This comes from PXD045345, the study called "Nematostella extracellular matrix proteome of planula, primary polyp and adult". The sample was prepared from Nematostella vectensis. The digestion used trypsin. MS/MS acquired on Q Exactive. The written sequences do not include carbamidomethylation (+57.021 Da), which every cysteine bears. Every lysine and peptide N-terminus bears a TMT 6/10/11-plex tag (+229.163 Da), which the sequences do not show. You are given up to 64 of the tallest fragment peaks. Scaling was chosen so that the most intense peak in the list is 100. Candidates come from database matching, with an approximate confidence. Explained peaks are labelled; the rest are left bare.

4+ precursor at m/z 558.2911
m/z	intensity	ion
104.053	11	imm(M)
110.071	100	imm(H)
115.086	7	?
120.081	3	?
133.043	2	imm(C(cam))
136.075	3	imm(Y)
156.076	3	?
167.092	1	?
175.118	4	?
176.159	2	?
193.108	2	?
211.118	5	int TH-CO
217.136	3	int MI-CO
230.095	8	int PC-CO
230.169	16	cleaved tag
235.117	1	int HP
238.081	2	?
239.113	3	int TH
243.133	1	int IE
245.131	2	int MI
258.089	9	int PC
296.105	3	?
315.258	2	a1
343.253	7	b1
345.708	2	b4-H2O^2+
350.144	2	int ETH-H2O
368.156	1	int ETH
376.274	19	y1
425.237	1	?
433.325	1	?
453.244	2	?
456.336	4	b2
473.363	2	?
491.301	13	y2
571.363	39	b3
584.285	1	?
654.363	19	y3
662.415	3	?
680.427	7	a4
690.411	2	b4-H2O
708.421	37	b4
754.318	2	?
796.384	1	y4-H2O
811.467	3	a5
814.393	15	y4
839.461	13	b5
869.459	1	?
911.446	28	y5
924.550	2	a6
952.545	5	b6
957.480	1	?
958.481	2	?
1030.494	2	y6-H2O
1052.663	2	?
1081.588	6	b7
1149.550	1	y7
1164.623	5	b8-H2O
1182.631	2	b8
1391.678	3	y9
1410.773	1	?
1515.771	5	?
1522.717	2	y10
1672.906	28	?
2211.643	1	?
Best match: LIDHMIETHPCYDK (99%)
Modifications: only the fixed ones
Monoisotopic mass: 2229.1328 Da
Precursor error: +1.1 ppm
Intensity explained: 83%
Backbone bonds with an ion: 13 of 13
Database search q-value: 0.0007
Source protein: FGGY carbohydrate kinase domain-containing protein (NEMVEDRAFT_v1g199753, A7RNK8)
Observed mass: 2229.135 Da
Residues the ladder does not order: none